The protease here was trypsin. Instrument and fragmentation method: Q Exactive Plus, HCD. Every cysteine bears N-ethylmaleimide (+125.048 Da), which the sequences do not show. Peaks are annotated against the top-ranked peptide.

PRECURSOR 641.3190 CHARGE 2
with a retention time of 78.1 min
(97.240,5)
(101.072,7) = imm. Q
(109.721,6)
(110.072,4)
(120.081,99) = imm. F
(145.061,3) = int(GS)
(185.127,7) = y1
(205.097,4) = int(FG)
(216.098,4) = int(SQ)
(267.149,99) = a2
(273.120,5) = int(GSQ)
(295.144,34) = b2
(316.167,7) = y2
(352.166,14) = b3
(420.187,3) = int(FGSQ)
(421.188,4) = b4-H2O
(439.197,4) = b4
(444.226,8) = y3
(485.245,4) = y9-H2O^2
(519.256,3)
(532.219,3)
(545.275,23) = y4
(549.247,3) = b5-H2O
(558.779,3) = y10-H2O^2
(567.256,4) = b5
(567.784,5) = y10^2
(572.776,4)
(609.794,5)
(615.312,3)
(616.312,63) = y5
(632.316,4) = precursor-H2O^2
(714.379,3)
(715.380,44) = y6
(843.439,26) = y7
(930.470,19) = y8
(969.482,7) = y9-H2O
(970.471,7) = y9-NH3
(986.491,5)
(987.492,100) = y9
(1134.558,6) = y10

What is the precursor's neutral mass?
1280.623 Da. Working: subtract the proton mass 1.00728 from the m/z, then multiply by 2.

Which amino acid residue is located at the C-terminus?
Arginine, written R.

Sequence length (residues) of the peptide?
Peptide length = 11 residues.

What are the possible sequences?
FFGSQVATQMR[Label:13C(6)15N(4)]
Assignment confidence: 99%

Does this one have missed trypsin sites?
It has none.

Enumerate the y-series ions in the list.
y1, y2, y3, y4, y5, y6, y7, y8, y9 and y10.